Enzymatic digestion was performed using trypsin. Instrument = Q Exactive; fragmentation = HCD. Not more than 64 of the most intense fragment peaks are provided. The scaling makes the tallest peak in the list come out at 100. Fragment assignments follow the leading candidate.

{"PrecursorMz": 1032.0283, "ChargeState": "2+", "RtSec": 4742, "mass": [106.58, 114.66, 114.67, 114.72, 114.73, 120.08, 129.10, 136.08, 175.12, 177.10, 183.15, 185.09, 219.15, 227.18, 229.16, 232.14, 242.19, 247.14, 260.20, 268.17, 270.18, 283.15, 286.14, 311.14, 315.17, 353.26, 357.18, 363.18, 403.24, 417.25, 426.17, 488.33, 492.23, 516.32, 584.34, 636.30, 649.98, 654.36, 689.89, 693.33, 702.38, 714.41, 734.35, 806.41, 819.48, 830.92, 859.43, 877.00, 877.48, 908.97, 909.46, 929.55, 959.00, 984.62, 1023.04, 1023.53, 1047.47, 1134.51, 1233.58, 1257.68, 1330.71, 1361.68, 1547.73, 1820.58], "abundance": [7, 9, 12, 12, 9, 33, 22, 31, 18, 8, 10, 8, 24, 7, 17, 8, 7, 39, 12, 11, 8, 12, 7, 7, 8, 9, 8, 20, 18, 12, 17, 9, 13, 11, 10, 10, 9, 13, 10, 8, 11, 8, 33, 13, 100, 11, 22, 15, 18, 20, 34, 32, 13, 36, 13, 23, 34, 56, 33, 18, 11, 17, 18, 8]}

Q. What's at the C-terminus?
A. That is arginine (R).

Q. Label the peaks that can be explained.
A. F immonium at 120.08, y1 at 175.12, internal SP at 185.09, a2 at 219.15, b2 at 247.14, internal GEK at 315.17, internal GLGE at 357.18, y3 at 363.18, b4 at 403.24, a5 at 488.33, y4 at 492.23, b5 at 516.32, b7 at 702.38, y6 at 734.35, y15++ at 830.92, y16++ at 859.43, y17++ at 908.97, y17++ M+1 at 909.46, b9 at 929.55, precursor-H2O++ at 1023.04, precursor-NH3++ at 1023.53, y9 at 1047.47, y10 at 1134.51, y11 at 1233.58, y12 at 1361.68, y14 at 1547.73

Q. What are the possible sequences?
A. FVVGLGEKVSPTDIEEGMR (firm)

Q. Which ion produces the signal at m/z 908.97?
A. The peak at m/z 908.97 is the ion y17++, which here means the last 17 residues (VGLGEKVSPTDIEEGMR), charge 2+.

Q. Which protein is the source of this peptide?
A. AAA+ ATPase domain-containing protein (AXG93_4324s1190, A0A176W1N3), residues 114 to 132.